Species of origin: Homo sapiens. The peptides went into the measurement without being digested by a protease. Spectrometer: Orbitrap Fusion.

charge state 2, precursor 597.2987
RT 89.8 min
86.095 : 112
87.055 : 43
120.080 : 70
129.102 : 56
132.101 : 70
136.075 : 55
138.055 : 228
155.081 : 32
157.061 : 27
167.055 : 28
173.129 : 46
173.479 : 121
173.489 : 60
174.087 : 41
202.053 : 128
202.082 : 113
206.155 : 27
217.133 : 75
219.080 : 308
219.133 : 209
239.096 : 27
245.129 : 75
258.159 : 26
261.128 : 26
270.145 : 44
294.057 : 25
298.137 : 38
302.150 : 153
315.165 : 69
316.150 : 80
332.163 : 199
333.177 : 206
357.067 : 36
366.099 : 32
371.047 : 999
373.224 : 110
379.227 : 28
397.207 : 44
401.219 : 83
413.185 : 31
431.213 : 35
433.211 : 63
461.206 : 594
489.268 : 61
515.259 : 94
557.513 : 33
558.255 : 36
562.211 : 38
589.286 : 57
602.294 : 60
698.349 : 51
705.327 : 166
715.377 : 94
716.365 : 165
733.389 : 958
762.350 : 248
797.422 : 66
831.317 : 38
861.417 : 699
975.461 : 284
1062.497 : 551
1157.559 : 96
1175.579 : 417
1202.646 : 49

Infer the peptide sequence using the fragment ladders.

The precursor's neutral mass is 1192.583 Da, given m/z 597.2987 and charge 2+.

We read the y series from the C-terminus, starting from water plus a proton (19.018):
y1 132.101: +113.083 = L/I
y2 219.133: +87.032 = S
y3 333.177: +114.044 = N
y? 489.268: +156.091 = possibly R, or G + V (order not shown)
y? 733.389: +244.121 = possibly F + P, or L/I + M (order not shown)
Interval from the last y ion to the full peptide (MH+): 460.20 = a gap, left open

b ions: N-terminus first, starting mass one proton (1.007):
b2 219.080: +218.073 = possibly A + M(+15.99), or M + S (order not shown)
b3 332.163: +113.083 = L/I
b4 461.206: +129.043 = E
b5 558.255: +97.049 = P
b6 705.327: +147.072 = F
b7 762.350: +57.023 = G
b8 861.417: +99.067 = V
b9 975.461: +114.044 = N
b10 1062.497: +87.036 = S
The last b ion falls 113.08 short of MH+ minus water, which corresponds to L/I

Reading, N- to C-terminus: {218.073}LEPFGVNSL (unresolved stretches are given as masses). Each L may be isoleucine.

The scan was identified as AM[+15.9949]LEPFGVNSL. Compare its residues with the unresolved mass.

218.073 = AM[+15.9949] (calculated 218.073)
Total: 1192.580 Da calculated, 1192.583 Da from the precursor.

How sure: 0.99
Annotated peaks:
| m/z | ion |
|---|---|
| 86.10 | L/I immonium |
| 87.06 | N immonium |
| 120.08 | F immonium |
| 132.10 | y1 |
| 155.08 | b2-CH4SO |
| 174.09 | int(NS-CO) |
| 202.08 | int(NS) |
| 217.13 | int(PF-CO) |
| 219.08 | b2 |
| 219.13 | y2 |
| 245.13 | int(PF) |
| 261.13 | int(M[+15.9949]L) |
| 302.15 | int(PFG) |
| 315.17 | y3-H2O |
| 316.15 | y3-NH3 |
| 332.16 | b3 |
| 333.18 | y3 |
| 397.21 | b4-CH4SO |
| 401.22 | int(PFGV) |
| 433.21 | a4 |
| 461.21 | b4 |
| 489.27 | y5 |
| 515.26 | int(PFGVN) |
| 558.26 | b5 |
| 602.29 | int(PFGVNS) |
| 698.35 | b7-CH4SO |
| 705.33 | b6 |
| 715.38 | y7-H2O |
| 716.37 | y7-NH3 |
| 733.39 | y7 |
| 762.35 | b7 |
| 797.42 | b8-CH4SO |
| 861.42 | b8 |
| 975.46 | b9 |
| 1062.50 | b10 |